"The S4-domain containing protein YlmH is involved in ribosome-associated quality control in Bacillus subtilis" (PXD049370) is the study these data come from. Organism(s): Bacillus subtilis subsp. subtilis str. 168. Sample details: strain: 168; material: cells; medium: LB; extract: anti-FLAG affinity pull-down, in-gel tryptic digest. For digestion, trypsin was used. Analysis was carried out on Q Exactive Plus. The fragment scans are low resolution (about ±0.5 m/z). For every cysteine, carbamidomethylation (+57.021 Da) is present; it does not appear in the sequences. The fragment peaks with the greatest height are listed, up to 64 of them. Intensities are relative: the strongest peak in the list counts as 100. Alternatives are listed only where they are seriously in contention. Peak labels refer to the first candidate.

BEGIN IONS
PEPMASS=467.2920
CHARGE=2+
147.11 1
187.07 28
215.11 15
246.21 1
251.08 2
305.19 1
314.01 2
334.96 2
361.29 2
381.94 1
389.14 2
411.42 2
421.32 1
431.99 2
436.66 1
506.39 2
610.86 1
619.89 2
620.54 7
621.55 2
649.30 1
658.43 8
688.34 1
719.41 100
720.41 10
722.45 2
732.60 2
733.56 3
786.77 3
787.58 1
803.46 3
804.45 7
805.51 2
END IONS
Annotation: [(620.54, "y5"), (719.41, "y6"), (215.11, "b2"), (187.07, "a2"), (621.55, "y5 M+1"), (720.41, "y6 M+1")]
Best hit: TIVNFIVK (prob. 0.98)
Modified residues: none
Molecular formula: C45H76N10O11
Mass error: -0.1 ppm
Share of listed intensity explained: 73%
Backbone bonds with an ion: 2 of 7
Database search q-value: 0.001
From protein: Putative DNA recombinase (cisA, P17867)
Location: 478-485
Neutral mass: 932.569 Da
Residues the ladder does not order: T1-I2, N4-K8